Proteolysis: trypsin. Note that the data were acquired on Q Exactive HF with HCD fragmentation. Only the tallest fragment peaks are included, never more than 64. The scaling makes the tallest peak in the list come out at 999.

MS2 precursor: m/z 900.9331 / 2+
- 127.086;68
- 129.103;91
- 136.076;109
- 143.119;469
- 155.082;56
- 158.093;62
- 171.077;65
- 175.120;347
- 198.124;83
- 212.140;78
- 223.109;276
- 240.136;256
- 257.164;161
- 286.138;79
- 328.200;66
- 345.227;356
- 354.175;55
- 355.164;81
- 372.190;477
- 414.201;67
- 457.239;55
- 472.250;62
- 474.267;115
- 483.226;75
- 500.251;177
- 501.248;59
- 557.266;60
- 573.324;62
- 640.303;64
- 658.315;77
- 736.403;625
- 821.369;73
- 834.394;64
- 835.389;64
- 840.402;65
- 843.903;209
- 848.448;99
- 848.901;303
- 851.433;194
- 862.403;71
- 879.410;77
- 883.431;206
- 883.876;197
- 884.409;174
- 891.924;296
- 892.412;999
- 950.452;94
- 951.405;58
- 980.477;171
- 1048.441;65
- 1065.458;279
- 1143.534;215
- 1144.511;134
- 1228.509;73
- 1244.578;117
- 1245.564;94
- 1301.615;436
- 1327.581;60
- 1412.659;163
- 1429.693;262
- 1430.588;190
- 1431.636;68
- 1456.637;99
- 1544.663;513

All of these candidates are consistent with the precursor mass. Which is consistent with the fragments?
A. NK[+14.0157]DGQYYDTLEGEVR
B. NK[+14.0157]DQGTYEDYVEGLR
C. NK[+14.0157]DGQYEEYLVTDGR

B

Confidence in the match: 90%
Assigned peaks:
immonium Y: 136.076
y1-NH3: 158.093
y1: 175.120
b2-NH3: 240.136
b2: 257.164
y3-NH3: 328.200
y3: 345.227
b3-H2O: 354.175
b3-NH3: 355.164
b3: 372.190
y4-NH3: 457.239
a4: 472.250
y4: 474.267
b4-NH3: 483.226
b4: 500.251
b5: 557.266
b6-H2O: 640.303
b6: 658.315
y6: 736.403
b7: 821.369
y7-NH3: 834.394
y14-NH3 2+: 835.389
y14 2+: 843.903
y7: 851.433
precursor-H2O 2+: 891.924
precursor-NH3 2+: 892.412
y8: 980.477
b9-NH3: 1048.441
b9: 1065.458
y9: 1143.534
b10: 1228.509
y10: 1244.578
y11: 1301.615
b11: 1327.581
y12-NH3: 1412.659
y12: 1429.693
b12: 1456.637
y13: 1544.663